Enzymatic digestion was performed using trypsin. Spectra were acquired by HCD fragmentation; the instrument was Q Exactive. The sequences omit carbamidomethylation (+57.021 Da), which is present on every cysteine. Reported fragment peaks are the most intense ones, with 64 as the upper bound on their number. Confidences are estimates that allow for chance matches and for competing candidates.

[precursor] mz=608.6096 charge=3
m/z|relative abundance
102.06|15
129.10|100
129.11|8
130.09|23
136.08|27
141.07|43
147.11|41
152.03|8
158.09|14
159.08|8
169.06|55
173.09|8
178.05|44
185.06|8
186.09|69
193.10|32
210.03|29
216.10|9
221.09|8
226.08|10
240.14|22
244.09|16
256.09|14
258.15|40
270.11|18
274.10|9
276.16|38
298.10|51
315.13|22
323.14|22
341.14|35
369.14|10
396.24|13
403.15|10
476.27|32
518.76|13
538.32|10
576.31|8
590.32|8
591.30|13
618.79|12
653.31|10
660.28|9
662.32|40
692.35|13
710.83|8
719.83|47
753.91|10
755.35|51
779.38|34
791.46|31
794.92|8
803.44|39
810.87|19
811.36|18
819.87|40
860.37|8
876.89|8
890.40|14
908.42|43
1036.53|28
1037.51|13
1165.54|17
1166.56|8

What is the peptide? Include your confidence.
ANEADSAEKESTDSIEK
Certainty: 0.99

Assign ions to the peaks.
{"imm E": 102.06, "y1-H2O": 129.10, "y1-NH3": 130.09, "int SA-H2O": 141.07, "y1": 147.11, "a2": 158.09, "int SA": 159.08, "b2-NH3": 169.06, "b2": 186.09, "int NE-CO": 216.10, "int NE-H2O": 226.08, "int NE": 244.09, "int ADS-H2O": 256.09, "y2-H2O": 258.15, "int ADS": 274.10, "y2": 276.16, "b3-NH3": 298.10, "b3": 315.13, "b4-NH3": 369.14, "int EADS": 403.15, "y4": 476.27, "y9++": 518.76, "y5": 591.30, "y11++": 618.79, "y12-H2O++": 653.31, "y12++": 662.32, "y6": 692.35, "y13-H2O++": 710.83, "y13++": 719.83, "y14++": 755.35, "y7": 779.38, "y15-H2O++": 810.87, "y15-NH3++": 811.36, "y15++": 819.87, "y16++": 876.89, "y8-H2O": 890.40, "y8": 908.42, "y9": 1036.53, "y10": 1165.54}

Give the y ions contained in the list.
y1, y2, y4, y5, y6, y7, y8, y9, y10, y11, y12, y13, y14, y15 and y16.

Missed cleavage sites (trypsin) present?
1, on the C-terminal side of K9.